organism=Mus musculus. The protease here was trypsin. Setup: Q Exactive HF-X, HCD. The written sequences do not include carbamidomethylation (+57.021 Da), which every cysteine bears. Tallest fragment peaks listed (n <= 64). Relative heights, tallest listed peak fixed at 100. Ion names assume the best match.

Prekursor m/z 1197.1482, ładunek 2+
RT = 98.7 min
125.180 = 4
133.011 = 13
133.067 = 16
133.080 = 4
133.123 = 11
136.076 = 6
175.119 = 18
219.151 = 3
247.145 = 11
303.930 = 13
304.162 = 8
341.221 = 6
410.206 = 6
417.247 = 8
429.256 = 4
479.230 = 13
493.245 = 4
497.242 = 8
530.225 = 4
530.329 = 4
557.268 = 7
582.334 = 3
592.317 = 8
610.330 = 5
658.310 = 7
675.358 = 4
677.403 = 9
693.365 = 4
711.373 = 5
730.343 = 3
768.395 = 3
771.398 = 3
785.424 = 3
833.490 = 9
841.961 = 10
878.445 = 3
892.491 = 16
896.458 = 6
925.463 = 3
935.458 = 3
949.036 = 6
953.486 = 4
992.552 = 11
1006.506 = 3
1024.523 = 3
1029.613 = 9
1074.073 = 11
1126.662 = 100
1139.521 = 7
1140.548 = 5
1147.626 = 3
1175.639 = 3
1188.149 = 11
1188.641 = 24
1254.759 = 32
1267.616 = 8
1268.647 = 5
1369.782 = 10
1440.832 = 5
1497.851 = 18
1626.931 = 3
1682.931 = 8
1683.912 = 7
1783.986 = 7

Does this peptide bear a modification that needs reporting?
No reportable modification.

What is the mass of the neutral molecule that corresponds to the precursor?
Computed: 2392.282 Da. Method: (m/z − 1.00728) × 2.

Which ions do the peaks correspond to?
immonium Y 136.076 | y(1) 175.119 | a(2) 219.151 | b(2) 247.145 | y(2) 304.162 | b(3) 410.206 | y(3) 417.247 | b(4)-H2O 479.230 | b(4) 497.242 | y(4) 530.329 | a(5) 582.334 | b(5)-H2O 592.317 | b(5) 610.330 | y(5) 677.403 | b(6)-H2O 693.365 | b(6) 711.373 | b(7) 768.395 | y(7) 833.490 | y(16) 2+ 841.961 | b(8)-H2O 878.445 | y(17) 2+ 892.491 | b(8) 896.458 | b(9)-H2O 935.458 | y(18) 2+ 949.036 | b(9) 953.486 | y(19) 2+ 992.552 | b(10)-H2O 1006.506 | b(10) 1024.523 | y(9) 1029.613 | y(20) 2+ 1074.073 | y(10) 1126.662 | b(11) 1139.521 | y(21) 2+ 1147.626 | prec-H2O 2+ 1188.149 | prec-NH3 2+ 1188.641 | y(11) 1254.759 | b(12) 1267.616 | y(12) 1369.782 | y(13) 1440.832 | y(14) 1497.851 | y(16) 1682.931 | y(17) 1783.986

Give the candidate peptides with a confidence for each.
VFYSITGQGADKPPVGVFIIER - 0.99